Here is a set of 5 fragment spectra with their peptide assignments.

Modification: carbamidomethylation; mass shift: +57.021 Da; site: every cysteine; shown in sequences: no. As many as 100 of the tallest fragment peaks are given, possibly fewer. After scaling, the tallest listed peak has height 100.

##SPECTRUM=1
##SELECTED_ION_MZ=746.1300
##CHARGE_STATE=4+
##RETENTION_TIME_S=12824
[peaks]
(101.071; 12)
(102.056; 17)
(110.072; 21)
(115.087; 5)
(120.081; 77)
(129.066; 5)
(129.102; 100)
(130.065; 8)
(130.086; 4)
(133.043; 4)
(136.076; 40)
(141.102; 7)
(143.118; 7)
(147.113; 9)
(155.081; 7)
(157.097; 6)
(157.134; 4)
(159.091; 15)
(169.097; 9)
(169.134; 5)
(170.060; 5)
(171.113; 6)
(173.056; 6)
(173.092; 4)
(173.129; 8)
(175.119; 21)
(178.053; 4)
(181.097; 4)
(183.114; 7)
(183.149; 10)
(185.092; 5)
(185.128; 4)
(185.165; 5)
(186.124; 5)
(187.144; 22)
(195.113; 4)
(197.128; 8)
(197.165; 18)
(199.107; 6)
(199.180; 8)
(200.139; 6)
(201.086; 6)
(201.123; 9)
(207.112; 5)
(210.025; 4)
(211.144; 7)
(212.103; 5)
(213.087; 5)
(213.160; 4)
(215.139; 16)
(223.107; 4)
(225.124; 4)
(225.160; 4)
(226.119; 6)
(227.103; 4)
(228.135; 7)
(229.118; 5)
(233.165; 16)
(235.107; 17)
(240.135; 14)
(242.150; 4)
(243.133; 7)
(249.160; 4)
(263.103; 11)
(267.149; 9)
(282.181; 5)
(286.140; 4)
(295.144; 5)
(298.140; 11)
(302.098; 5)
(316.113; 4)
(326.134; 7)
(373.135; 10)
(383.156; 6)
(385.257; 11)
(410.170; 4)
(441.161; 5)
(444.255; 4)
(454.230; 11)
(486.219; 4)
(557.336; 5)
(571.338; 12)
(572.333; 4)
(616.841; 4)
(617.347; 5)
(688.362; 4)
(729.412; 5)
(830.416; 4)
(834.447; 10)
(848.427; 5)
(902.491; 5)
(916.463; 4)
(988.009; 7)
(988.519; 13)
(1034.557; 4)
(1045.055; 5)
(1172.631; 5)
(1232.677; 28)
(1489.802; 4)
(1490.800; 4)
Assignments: y1 +R (175.119); y3 +PI (385.257); y4 +W (571.338); y10 (1232.677); y10^2 (616.841); y12 +EK (1489.802); y17^2 (988.009); a2 (229.118); internal-IGD (286.140); internal-GDE (302.098); internal-DEA (316.113); internal-GDEA (373.135); internal-DFF (410.170); immonium E (102.056); immonium F (120.081); immonium Y (136.076); immonium W (159.091); y10^2 isotope (617.347); y17^2 isotope (988.519); y12 isotope (1490.800)
What it could be: {"[Acetyl]-VDDLDFFIGDEAIEKPTYATKWPIR": "strong"}

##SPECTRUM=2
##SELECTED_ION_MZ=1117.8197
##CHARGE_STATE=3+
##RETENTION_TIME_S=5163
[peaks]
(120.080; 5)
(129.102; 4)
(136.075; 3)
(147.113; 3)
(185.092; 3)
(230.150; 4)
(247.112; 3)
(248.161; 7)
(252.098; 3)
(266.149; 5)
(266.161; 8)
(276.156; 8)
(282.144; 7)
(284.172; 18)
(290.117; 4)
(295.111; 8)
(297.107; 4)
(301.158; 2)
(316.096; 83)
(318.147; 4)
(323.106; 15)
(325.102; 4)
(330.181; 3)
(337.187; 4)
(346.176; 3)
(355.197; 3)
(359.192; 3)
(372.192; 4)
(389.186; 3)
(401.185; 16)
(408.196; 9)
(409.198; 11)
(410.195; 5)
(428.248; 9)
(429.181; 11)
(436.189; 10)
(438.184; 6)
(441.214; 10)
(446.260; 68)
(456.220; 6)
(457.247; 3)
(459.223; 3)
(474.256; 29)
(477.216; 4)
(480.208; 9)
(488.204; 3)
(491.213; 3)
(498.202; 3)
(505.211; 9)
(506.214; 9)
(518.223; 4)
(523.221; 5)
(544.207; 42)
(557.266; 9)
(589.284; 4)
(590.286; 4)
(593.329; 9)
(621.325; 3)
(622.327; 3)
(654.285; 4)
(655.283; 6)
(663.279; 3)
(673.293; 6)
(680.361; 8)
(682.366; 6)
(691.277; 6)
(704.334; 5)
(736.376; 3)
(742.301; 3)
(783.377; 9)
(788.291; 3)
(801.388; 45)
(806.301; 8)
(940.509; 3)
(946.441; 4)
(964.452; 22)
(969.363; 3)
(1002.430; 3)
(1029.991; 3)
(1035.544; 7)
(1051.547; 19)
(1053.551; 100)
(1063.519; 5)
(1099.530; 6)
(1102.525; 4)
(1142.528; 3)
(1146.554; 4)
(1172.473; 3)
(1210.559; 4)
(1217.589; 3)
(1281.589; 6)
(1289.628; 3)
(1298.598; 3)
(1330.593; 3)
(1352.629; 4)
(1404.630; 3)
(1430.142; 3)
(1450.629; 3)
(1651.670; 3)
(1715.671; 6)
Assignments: y1 +K (147.113); y2 +H (284.172); y4 +GD (456.220); y5 +T (557.266); y6 +F (704.334); y7 +P (801.388); y8 +Y (964.452); y9 +V (1063.519); y1-H2O (129.102); y2-H2O (266.161); y7-H2O (783.377); y8-H2O (946.441); b3-NH3 (316.096); b4-NH3 (429.181); b5-NH3 (544.207); b6-NH3 (691.277); b7-NH3 (806.301); b8-NH3 (969.363); b14-NH3 (1715.671); internal-GM[Oxidation]L (318.147); internal-PFT (346.176); internal-PSVA (355.197); internal-LDFD (491.213); internal-PFTGD (518.223); internal-M[Oxidation]LDF (523.221); internal-PFTGDH (655.283); immonium F (120.080); immonium Y (136.075)
What it could be: {"QGM[Oxidation]LDFDYVCSRDEPSVAAMVYPFTGDHK": "strong"}

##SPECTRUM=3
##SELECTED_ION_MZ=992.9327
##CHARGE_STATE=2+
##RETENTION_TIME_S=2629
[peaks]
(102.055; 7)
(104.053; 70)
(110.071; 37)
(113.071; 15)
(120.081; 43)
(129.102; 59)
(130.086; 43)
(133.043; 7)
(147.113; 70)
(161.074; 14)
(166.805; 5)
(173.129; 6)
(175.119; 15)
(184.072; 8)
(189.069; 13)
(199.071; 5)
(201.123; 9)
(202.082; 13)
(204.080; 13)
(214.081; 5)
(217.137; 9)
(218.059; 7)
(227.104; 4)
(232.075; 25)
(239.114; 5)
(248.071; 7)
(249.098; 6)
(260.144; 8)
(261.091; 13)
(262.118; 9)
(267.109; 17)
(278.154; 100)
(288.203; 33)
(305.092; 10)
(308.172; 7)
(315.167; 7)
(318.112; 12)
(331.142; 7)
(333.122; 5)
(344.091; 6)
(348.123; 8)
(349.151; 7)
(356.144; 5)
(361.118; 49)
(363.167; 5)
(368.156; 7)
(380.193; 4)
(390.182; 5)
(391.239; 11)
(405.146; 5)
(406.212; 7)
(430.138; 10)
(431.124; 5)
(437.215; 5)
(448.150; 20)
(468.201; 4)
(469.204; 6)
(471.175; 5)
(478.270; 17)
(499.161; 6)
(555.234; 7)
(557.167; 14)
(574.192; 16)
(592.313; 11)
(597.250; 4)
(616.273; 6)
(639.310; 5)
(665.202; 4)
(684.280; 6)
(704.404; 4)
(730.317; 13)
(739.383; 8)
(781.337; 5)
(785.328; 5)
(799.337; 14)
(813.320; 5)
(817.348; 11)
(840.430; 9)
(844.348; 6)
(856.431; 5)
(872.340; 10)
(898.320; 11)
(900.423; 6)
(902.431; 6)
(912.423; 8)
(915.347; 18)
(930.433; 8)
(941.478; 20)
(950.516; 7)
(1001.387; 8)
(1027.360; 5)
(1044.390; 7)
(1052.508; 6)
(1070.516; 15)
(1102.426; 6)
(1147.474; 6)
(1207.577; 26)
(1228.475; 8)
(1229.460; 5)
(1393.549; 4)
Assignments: y1 +K (147.113); y2 +M (278.154); y3 +I (391.239); y4 +S (478.270); y5 +N (592.313); y6 +F (739.383); y7 +T (840.430); y8 +T (941.478); y9 +E (1070.516); y10 +H (1207.577); b2 +[Carbamyl]-GM (232.075); b3 +E (361.118); b4 +S (448.150); b6 +CG (665.202); b8 +IH (915.347); b9 +E (1044.390); b12 +TTF (1393.549); y1-H2O (129.102); y1-NH3 (130.086); y2-H2O (260.144); y9-H2O (1052.508); b4-H2O (430.138); b11-H2O (1228.475); a2 (204.080); a3 (333.122); internal-SI-CO (173.129); internal-NS-H2O (184.072); internal-SI (201.123); internal-NS (202.082); internal-CG (218.059); internal-HE-CO (239.114); internal-SC (248.071); internal-HE-H2O (249.098); internal-ME (261.091); internal-FN (262.118); internal-HE (267.109); internal-SCG (305.092); internal-GIH (308.172); internal-NSI (315.167); internal-CGI (331.142); internal-MES (348.123); internal-FNS (349.151); internal-TFN (363.167); internal-HET (368.156); internal-IHE (380.193); internal-GIHE (437.215); internal-CGIH (468.201); internal-HETT (469.204); immonium E (102.055); immonium M (104.053); immonium H (110.071); immonium F (120.081); immonium C(cam) (133.043)
What it could be: {"[Carbamyl]-GMESCGIHETTFNSIMK": "very strong"}

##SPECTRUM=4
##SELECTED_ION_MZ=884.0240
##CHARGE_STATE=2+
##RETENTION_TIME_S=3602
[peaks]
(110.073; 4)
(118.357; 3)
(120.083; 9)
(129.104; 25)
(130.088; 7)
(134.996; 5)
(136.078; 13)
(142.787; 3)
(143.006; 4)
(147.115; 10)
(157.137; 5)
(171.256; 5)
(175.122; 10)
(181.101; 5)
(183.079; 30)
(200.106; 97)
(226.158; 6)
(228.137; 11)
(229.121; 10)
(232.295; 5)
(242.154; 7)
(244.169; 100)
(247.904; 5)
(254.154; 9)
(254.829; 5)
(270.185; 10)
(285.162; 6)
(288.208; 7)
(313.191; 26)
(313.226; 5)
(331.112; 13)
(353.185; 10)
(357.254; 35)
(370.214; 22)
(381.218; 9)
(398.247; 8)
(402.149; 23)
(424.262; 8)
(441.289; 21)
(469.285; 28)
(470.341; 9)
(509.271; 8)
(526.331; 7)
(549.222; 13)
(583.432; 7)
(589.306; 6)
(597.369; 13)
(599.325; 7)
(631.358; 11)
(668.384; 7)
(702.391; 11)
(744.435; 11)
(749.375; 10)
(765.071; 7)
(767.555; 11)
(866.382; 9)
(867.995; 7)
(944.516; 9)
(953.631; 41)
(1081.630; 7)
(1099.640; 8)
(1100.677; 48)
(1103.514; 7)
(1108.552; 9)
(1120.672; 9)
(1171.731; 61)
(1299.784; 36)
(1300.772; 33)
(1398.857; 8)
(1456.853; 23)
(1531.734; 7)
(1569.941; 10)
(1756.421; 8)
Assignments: y1 +K (147.115); y2 +P (244.169); y3 +I (357.254); y4 +I (470.341); y7 +ALL (767.555); y10 +FAD (1100.677); y11 +A (1171.731); y12 +Q (1299.784); y13 +V (1398.857); y1-H2O (129.104); y1-NH3 (130.088); y2-H2O (226.158); internal-LGV (270.185); internal-GVQ (285.162); internal-LGVQ (398.247); immonium F (120.083)
What it could be: {"[Acetyl]-RLGVQAFADALLIIPK": "very strong"}

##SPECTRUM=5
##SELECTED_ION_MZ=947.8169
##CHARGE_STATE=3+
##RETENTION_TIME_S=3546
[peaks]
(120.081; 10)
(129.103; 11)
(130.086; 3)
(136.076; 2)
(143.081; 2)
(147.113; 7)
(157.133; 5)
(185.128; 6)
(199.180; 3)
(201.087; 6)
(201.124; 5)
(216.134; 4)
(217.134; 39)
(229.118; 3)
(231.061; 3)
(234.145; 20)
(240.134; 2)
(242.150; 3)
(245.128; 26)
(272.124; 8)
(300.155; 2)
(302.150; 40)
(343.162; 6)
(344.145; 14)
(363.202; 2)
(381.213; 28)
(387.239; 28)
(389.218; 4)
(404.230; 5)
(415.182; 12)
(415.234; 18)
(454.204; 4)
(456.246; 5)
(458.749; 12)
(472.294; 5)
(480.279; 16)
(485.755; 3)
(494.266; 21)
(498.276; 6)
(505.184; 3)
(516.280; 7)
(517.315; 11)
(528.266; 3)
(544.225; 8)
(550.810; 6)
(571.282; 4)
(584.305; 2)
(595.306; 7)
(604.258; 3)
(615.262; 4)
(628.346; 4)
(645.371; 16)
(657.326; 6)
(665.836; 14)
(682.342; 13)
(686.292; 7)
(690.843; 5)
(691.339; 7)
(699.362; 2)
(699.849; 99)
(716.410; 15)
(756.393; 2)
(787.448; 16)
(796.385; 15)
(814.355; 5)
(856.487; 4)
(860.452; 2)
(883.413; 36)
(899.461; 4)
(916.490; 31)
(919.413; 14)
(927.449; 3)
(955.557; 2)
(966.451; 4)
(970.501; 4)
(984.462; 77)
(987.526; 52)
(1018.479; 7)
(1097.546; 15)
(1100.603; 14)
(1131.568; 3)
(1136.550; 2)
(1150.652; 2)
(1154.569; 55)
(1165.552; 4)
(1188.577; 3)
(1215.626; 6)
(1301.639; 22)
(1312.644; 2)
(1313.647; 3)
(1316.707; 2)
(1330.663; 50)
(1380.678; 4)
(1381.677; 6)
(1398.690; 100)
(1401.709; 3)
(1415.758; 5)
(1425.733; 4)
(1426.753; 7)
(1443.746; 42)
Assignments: y1 +K (147.113); y2 +S (234.145); y3 +F (381.213); y4 +V (480.279); y5 +D (595.306); y6 +S (682.342); y7 +N (796.385); y8 +S (883.413); y9 +T (984.462); y10 +I (1097.546); y11 +G (1154.569); y12 +F (1301.639); y13 +P (1398.690); y13^2 (699.849); y14^2 +I (756.393); b3 +KQF (404.230); b4 +L (517.315); b5 +Q (645.371); b6 +A (716.410); b7 +A (787.448); b8 +E (916.490); b8^2 (458.749); b9 +A (987.526); b9^2 (494.266); b10 +I (1100.603); b10^2 (550.810); b11 +D (1215.626); b12 +D (1330.663); b12^2 (665.836); b13 +I (1443.746); y1-H2O (129.103); y1-NH3 (130.086); y2-H2O (216.134); y3-H2O (363.202); y9-H2O (966.451); y11-H2O (1136.550); y13-H2O (1380.678); y13-NH3 (1381.677); y13-H2O^2 (690.843); y13-NH3^2 (691.339); b2-NH3 (240.134); b2-H2O^2 (120.081); b5-NH3 (628.346); b8-NH3 (899.461); b9-NH3 (970.501); b9-NH3^2 (485.755); b12-H2O (1312.644); b12-NH3 (1313.647); b12-NH3^2 (657.326); b13-H2O (1425.733); a13 (1415.758); internal-AA (143.081); internal-AI-CO (157.133); internal-AI (185.128); internal-AE (201.087); internal-ID-CO (201.124); internal-PF-CO (217.134); internal-ID (229.118); internal-DD (231.061); internal-LQ (242.150); internal-PF (245.128); internal-AAE (272.124); internal-AID (300.155); internal-PFG (302.150); internal-AAEA (343.162); internal-IDD (344.145); internal-QFL (389.218); internal-AIDD (415.182); internal-IPFG (415.234); internal-PFGIT (516.280)
What it could be: {"KQFLQAAEAIDDIPFGITSNSDVFSK": "very strong"}

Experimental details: The sample was sourced from Homo sapiens. Fragmentation method: HCD.